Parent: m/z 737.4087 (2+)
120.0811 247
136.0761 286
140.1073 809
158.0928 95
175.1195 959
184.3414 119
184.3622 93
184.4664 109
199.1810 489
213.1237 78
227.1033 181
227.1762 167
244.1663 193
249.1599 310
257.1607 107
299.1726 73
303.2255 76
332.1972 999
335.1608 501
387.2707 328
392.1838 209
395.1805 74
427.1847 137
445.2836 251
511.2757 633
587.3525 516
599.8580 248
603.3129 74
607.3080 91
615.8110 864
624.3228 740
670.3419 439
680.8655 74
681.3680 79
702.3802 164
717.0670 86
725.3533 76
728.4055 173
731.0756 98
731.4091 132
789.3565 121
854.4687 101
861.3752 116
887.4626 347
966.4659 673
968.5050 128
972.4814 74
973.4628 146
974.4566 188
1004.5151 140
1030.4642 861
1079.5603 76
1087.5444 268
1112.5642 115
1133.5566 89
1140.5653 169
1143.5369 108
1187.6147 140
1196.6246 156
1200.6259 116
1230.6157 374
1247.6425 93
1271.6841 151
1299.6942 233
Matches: {"LLPEYRDAEIVR": "confident, 99%"}
Calculated monoisotopic mass: 1472.7987 Da
Explained intensity: 46%
Cleavages seen: 8 of 11
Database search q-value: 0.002
Measured neutral mass: 1472.803 Da
Order not fixed by the main ion series: P3-E4, Y5-R6, A8-E9
Peak assignments: 175.12: y(1), 387.27: y(3), 587.35: y(5), 702.38: y(6), 511.28: y(8)++, 1247.64: y(10), 624.32: y(10)++, 680.87: y(11)++, 227.18: b(2), 887.46: b(7), 1087.54: b(9), 1200.63: b(10), 1299.69: b(11), 158.09: y(1)-NH3, 257.16: y(2)-NH3, 1004.52: y(8)-NH3, 1133.56: y(9)-NH3, 1230.62: y(10)-NH3, 615.81: y(10)-NH3++, 199.18: a(2), 728.41: parent-H2O++, 227.10: internal PE, 136.08: Imm-Y, 681.37: y(11)++ isotope

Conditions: Species: Homo sapiens. Experimental condition: strain: U2OS; material: cells (histone gel bands from total extract). For digestion, trypsin was used. Instrument = Q Exactive HF; fragmentation = HCD.